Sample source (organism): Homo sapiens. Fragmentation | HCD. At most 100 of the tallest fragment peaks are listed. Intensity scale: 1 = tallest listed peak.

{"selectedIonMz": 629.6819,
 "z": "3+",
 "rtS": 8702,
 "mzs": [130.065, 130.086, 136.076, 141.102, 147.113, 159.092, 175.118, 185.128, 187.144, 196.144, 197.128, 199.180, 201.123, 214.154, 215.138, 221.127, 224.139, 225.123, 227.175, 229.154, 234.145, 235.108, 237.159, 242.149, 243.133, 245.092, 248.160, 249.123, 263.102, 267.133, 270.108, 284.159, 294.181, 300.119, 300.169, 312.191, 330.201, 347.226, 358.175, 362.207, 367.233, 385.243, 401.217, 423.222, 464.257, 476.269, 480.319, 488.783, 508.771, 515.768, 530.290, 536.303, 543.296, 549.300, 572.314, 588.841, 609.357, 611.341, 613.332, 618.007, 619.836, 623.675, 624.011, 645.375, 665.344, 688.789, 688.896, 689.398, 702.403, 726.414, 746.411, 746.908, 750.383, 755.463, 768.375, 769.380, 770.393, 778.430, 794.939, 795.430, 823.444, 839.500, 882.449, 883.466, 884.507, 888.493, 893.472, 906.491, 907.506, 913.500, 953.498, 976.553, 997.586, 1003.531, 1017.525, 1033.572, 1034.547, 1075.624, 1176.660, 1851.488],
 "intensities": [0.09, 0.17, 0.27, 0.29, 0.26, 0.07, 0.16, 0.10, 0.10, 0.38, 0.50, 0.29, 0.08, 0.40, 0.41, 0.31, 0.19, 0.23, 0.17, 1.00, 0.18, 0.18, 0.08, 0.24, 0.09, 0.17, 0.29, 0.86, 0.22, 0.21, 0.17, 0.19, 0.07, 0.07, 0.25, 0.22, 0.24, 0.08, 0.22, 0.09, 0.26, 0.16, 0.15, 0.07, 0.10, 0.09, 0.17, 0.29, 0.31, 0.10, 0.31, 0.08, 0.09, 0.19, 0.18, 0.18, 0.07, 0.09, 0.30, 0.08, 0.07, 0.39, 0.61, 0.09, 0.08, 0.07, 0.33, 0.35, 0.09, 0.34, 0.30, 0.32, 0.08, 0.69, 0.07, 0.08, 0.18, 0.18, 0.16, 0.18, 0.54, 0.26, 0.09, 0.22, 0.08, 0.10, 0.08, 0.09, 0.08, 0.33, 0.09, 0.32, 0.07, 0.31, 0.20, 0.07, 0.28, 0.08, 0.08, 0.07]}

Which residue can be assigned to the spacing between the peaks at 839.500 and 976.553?
The gap equals 137.053 and corresponds to histidine (H), which has a residue mass of 137.059.

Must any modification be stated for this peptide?
No.

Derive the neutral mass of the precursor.
Neutral mass: 1886.024 Da; formula: (m/z − 1.00728) × 3.

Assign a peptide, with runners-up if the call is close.
QLGPDSLTVHLIHEVTK
Posterior probability: 99%

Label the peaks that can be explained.
y1 (147.113) | y2 (248.160) | y3 (347.226) | y4 (476.269) | y5 (613.332) | y6 (726.414) | y7 (839.500) | y8 (976.553) | y8(2+) (488.783) | y9 (1075.624) | y10 (1176.660) | y10(2+) (588.841) | y11(2+) (645.375) | y12(2+) (688.896) | y13(2+) (746.411) | y14(2+) (794.939) | y14(3+) (530.290) | y15(2+) (823.444) | y15(3+) (549.300) | b2 (242.149) | y1-NH3 (130.086) | y3-NH3 (330.201) | b2-H2O (224.139) | b2-NH3 (225.123) | b9-H2O (893.472) | b10-H2O(2+) (515.768) | b11-H2O(2+) (572.314) | a2 (214.154) | precursor-H2O(3+) (623.675) | precursor-NH3(3+) (624.011) | internal-GPD (270.108) | internal-PDS (300.119) | y12(2+)+i (689.398) | y13(2+)+i (746.908)